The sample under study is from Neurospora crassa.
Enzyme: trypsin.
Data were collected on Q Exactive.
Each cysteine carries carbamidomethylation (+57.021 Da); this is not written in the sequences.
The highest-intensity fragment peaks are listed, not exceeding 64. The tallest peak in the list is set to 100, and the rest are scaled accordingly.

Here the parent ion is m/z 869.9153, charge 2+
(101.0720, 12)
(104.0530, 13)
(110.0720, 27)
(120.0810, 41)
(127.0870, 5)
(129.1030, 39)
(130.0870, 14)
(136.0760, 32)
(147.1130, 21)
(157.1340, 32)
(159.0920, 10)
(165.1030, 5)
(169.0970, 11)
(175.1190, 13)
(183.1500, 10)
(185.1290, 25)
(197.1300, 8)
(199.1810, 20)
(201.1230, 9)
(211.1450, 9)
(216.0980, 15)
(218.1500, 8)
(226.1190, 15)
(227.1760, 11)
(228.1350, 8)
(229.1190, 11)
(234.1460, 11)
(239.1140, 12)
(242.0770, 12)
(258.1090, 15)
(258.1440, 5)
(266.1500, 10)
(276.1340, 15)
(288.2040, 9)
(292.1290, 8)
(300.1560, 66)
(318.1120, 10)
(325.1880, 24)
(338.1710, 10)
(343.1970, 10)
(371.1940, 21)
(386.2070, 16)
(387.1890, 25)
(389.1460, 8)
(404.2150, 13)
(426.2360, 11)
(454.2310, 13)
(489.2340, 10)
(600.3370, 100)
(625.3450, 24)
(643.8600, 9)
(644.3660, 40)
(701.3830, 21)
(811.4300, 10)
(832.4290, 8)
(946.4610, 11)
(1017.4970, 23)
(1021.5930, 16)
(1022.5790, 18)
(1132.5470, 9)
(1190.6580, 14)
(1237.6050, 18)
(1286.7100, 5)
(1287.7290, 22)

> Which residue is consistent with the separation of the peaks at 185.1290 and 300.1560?
Gap of 115.0270 observed, consistent with residue mass 115.0269 for aspartate (D).

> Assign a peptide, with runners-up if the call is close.
ALDAMGYANMTPVQEK - 99%

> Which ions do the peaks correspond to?
600.34 → y5
300.16 → b3
129.10 → y1-H2O
157.13 → a2
136.08 → immonium Y
185.13 → b2
387.19 → y3-NH3
325.19 → internal PVQ
1017.50 → y9
147.11 → y1
701.38 → y6
371.19 → b4
386.21 → y3-H2O
258.11 → internal QE
130.09 → y1-NH3
104.05 → immonium M
454.23 → internal PVQE
404.22 → y3
101.07 → immonium Q
426.24 → internal TPVQ
946.46 → y8
229.12 → internal LD
343.20 → a4
318.11 → internal DAM
201.12 → internal LD-CO
832.43 → y7
292.13 → internal GYA
197.13 → internal PV
228.14 → internal VQ
258.14 → y2-H2O